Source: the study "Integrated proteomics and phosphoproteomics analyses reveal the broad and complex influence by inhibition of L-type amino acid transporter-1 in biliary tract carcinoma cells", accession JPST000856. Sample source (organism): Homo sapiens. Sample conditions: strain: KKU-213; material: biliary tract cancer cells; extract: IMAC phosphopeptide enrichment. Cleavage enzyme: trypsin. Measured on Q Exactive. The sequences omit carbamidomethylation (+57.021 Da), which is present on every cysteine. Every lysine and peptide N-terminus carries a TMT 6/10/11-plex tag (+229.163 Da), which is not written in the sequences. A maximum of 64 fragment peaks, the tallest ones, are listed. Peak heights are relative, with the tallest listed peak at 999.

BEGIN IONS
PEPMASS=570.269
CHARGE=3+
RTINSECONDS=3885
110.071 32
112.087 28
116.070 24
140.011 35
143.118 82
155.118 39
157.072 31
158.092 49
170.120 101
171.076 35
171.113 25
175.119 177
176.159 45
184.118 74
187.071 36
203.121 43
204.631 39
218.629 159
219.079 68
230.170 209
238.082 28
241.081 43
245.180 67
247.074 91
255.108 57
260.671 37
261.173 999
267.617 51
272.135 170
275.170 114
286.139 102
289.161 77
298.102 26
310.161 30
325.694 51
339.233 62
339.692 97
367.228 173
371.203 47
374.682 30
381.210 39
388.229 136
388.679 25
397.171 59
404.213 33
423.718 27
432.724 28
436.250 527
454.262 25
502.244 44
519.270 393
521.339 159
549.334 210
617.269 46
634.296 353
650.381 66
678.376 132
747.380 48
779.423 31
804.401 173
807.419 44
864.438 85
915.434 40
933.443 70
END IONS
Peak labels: 110.071 is Imm-H, 112.087 is Imm-R-NH3, 143.118 is internal GL-CO, 158.092 is y(1)-NH3, 171.113 is internal GL, 175.119 is y(1), 184.118 is b(1) 2+, 187.071 is internal EG, 218.629 is b(2)-H3PO4 2+, 219.079 is internal DM-CO, 230.170 is whole tag, 247.074 is internal DM, 267.617 is b(2) 2+, 272.135 is y(2)-NH3, 275.170 is b(3)-H3PO4 2+, 286.139 is internal GLD, 289.161 is y(2), 339.233 is a(1), 339.692 is b(4)-H3PO4 2+, 367.228 is b(1), 371.203 is y(3)-NH3, 388.229 is y(3), 388.679 is b(4) 2+, 404.213 is b(5)-H3PO4 2+, 432.724 is b(6)-H3PO4 2+, 436.250 is b(2)-H3PO4, 502.244 is y(4)-NH3, 519.270 is y(4), 549.334 is b(3)-H3PO4, 617.269 is y(5)-NH3, 634.296 is y(5), 678.376 is b(4)-H3PO4, 747.380 is y(6), 804.401 is y(7), 807.419 is b(5)-H3PO4, 864.438 is b(6)-H3PO4, 915.434 is y(8)-H2O, 933.443 is y(8)
Putative peptide: HS[+79.9663]LEEGLDMVNR [confident]
Elemental formula: C65[13C]4H115N19[15N]O26PS
Matched intensity: 67%
Protein match: PABIR family member 2 (PABIR2, Q7Z309)
Residues: 57-68
Observed mass: 1707.785 Da
Residues whose order the peaks leave open: L3-E4